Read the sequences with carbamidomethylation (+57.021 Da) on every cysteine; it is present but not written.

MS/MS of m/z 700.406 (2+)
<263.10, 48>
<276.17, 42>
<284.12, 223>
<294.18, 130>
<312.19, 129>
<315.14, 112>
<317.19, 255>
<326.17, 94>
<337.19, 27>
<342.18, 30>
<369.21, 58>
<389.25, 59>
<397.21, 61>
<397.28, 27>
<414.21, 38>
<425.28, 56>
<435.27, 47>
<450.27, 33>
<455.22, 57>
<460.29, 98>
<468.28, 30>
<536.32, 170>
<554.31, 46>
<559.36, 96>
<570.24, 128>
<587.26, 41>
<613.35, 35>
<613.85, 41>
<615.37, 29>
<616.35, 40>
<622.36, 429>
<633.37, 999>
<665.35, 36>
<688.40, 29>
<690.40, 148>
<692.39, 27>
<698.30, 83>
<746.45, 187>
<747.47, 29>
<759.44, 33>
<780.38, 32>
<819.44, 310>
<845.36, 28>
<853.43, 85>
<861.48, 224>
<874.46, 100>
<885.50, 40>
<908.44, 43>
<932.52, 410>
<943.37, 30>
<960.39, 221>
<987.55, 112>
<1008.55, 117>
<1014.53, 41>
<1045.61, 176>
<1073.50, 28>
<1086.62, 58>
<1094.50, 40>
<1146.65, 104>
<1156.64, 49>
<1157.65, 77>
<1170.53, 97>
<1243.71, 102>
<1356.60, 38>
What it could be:
- GVPTILEMVALTR - 0.90
PTMs: none
Chemical formula: C62H110N16O18S
Backbone bonds with an ion: 10 of 12
Source protein: Acyl-CoA dehydrogenase (MXAN_7311, Q1CVZ9)
Observed mass: 1398.797 Da
Ion assignments:
y2	276.17
y3	389.25
y4	460.29
y5	559.36
y6	690.40
y7	819.44
y8	932.52
y9	1045.61
y10	1146.65
y11	1243.71
y11^2	622.36
b5	468.28
y11-H2O^2	613.35
b4-H2O	337.19
b5-H2O	450.27
b7-H2O	692.39
internal PTI-H2O	294.18
internal PTI	312.19
internal PTIL	425.28
internal PTILE	554.31
y11-H2O^2 13C	613.85
Looks chimeric with: DAPLPLDEDQFDIPTFLR (3+, m/z 701.35): b3 284.12, b4 397.21, y3 435.27, y4 536.32, y5 633.37, y6 746.45, y7 861.48, y8 1008.55, b10 1094.50, b12 1356.60

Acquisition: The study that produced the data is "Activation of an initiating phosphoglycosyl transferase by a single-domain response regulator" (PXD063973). This one is from Myxococcus xanthus DK 1622. Recorded for this sample: strain: DK1622 background; material: cells. Cleavage enzyme: trypsin. How were the spectra acquired? On Orbitrap Exploris 480, using HCD.